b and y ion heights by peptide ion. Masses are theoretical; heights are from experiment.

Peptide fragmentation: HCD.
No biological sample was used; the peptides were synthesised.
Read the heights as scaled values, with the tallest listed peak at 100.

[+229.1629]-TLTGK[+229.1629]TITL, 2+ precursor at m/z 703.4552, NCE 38
233.150	9	y2
331.218	69	b1
444.302	40	b2
480.318	35	b5++
530.842	100	b6++
545.350	26	b3
587.384	90	b7++
602.371	10	b4
637.908	60	b8++
804.539	9	y5
861.561	20	y6
959.629	1	b5
962.608	23	y7
1060.677	2	b6
1075.692	20	y8

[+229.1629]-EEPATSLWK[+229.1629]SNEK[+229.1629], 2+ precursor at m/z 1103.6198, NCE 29
359.213	33	b1
376.276	36	y1
488.255	100	b2
505.318	12	y2
585.308	6	b3
619.361	12	y3
625.369	5	y6++
656.345	16	b4
706.393	34	y4
725.427	5	y8++
750.927	6	b9++
757.393	13	b5
775.951	7	y9++
844.425	11	b6
851.464	7	b11++
859.996	78	y11++
915.986	23	b12++
924.517	35	y12++
957.509	16	b7
1063.651	14	y5
1143.588	5	b8
1249.730	12	y6
1718.984	10	y11

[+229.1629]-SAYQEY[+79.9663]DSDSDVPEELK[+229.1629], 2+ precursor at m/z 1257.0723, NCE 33
317.202	15	b1
376.276	41	y1
388.239	21	b2
489.360	23	y2
551.303	23	b3
618.402	17	y3
679.361	21	b4
747.445	3	y4
808.404	17	b5
844.498	100	y5
943.566	41	y6
1051.433	6	b6
1058.593	5	y7
1145.625	26	y8
1166.460	22	b7
1253.492	3	b8
1260.652	3	y9
1347.684	19	y10
1368.519	18	b9
1455.551	2	b10
1462.711	4	y11
1570.578	30	b11
1669.647	19	b12
1705.741	3	y12
1895.742	2	b14

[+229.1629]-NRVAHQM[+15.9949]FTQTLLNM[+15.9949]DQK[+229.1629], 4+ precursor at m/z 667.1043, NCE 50
250.661	6	b2++
269.831	1	b5+++
312.517	17	b6+++
335.714	6	b4++
344.213	8	b1
361.529	10	b7+++
376.276	84	y1
404.243	71	b5++
468.272	100	b6++
500.314	11	b2
504.334	52	y2
541.790	25	b7++
599.383	6	b3
615.324	9	b8++
619.361	26	y3
665.848	4	b9++
668.361	5	y9++
670.420	13	b4
729.877	6	b10++
807.479	25	b5
935.537	7	b6
1082.573	3	b7

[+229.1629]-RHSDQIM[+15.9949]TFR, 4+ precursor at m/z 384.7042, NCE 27
175.119	8	y1
242.468	2	b4+++
285.154	3	b5+++
322.187	14	y2
363.198	52	b4++
423.235	28	y3
427.228	100	b5++
483.770	27	b6++
557.287	2	b7++
570.270	10	y4
853.448	1	b5

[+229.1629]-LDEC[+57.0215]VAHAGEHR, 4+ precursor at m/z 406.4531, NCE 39
156.593	2	y2++
175.119	33	y1
236.117	2	y6+++
249.625	1	y4++
285.143	1	y5++
312.178	42	y2
343.254	37	b1
353.673	39	y6++
389.191	13	y7++
438.725	3	y8++
441.220	3	y3
458.281	100	b2
498.242	33	y4
518.741	1	y9++
569.279	73	y5
587.324	25	b3
706.338	11	y6
747.354	5	b4
777.375	9	y7

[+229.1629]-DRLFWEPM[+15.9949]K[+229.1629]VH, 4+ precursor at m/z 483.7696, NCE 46
156.077	100	y1
251.153	14	b2++
255.145	7	y2
306.705	1	y3++
307.695	3	b3++
345.197	10	b1
381.229	11	b4++
474.269	22	b5++
501.298	2	b2
538.790	54	b6++
587.316	13	b7++
612.403	2	y3
761.451	4	b4
947.530	2	b5
1076.573	4	b6

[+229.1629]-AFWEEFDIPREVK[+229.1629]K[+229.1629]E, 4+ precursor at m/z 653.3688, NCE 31
301.207	3	b1
448.276	3	b2
448.619	5	y7+++
481.326	2	y4++
486.313	100	y8+++
524.656	1	y9+++
545.847	2	y5++
573.678	21	y10+++
616.693	9	y11+++
634.355	3	b3
659.707	1	y12+++
672.424	3	y7++
721.733	2	y13+++
763.398	5	b4
770.756	4	y14+++
786.480	1	y9++
892.440	6	b5
1154.536	12	b7

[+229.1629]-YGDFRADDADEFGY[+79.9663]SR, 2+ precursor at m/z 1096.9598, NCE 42
175.119	55	y1
262.151	15	y2
393.234	30	b1
450.255	12	b2
505.181	5	y3
562.202	17	y4
565.282	100	b3
585.275	13	b8++
678.307	26	b10++
709.271	32	y5
712.350	11	b4
742.828	5	b11++
814.823	7	y13++
838.313	27	y6
844.873	6	b13++
868.451	6	b5
1024.377	22	y8
1054.516	24	b7
1139.404	13	y9
1169.542	22	b8
1355.607	15	b10

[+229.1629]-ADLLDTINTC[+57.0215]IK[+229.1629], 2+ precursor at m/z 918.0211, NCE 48
301.207	16	b1
376.276	17	y1
416.234	100	b2
489.360	6	y2
529.318	24	b3
642.402	11	b4
649.390	4	y3
750.438	2	y4
757.429	33	b5
858.477	7	b6
864.481	2	y5
971.561	1	b7
1085.604	1	b8

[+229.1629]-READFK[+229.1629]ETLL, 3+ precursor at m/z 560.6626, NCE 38
132.102	11	y1
193.639	4	b1++
245.186	11	y2
258.161	7	b2++
293.679	4	b3++
351.193	100	b4++
386.271	3	b1
424.727	2	b5++
515.314	2	b2
586.351	1	b3
603.356	5	b6++
667.877	9	b7++
701.378	8	b4
718.401	11	b8++
774.943	3	b9++
979.603	7	y6

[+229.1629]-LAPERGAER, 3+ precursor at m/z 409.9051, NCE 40
175.119	100	y1
294.664	13	y5++
304.162	6	y2
343.254	57	b1
375.199	3	y3
398.748	3	b5++
407.712	12	y7++
414.291	86	b2
427.258	5	b6++
432.220	42	y4
443.230	13	y8++
462.777	3	b7++
527.298	7	b8++
640.387	5	b4

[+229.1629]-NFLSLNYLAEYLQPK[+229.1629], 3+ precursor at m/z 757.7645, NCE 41
344.213	6	b1
376.276	43	y1
473.328	100	y2
491.282	13	b2
601.387	8	y3
604.366	27	b3
691.398	31	b4
714.471	8	y4
804.482	21	b5
918.525	67	b6
1081.588	24	b7
1194.672	5	b8
1265.709	4	b9

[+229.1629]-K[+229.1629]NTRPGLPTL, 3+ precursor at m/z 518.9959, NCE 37
132.102	89	y1
233.150	44	y2
294.218	22	b1++
330.202	78	y3
351.239	11	b2++
377.235	11	y7++
479.814	33	b4++
556.851	44	b6++
597.361	22	y6
613.393	100	b7++
712.443	33	b9++